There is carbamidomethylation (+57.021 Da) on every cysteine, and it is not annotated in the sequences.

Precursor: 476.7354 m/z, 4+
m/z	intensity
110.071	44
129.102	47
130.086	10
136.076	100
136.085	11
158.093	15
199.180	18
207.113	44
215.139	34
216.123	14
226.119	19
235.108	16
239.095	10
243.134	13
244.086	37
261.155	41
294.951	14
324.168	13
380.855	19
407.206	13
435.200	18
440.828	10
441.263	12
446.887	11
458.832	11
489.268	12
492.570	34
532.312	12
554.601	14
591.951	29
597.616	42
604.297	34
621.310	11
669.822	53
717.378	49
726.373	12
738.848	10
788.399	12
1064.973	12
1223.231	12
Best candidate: IESVHPQKYAM[+15.9949]DVENK - 90%
Mass error: -1.1 ppm | Matched intensity: 62% | From protein: tRNA (cytosine(38)-C(5))-methyltransferase (TRDMT1, O14717) | Organism: Homo sapiens | Observed mass: 1902.912 Da | Residues the ladder does not order: S3-V4, P6-M11, V13-E14, N15-K16
Ions assigned: 261.155: y2, 489.268: y4, 604.297: y5, 669.822: y11++, 446.887: y11+++, 492.570: y12+++, 554.601: y14+++, 597.616: y15+++, 243.134: b2, 129.102: y1-H2O, 130.086: y1-NH3, 215.139: a2, 207.113: int(YA-CO), 226.119: int(PQ), 235.108: int(YA), 324.168: int(SVH), 110.071: imm H, 136.076: imm Y

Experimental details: Taxonomy: Homo sapiens. The digest was prepared with trypsin. The data were collected using HCD fragmentation.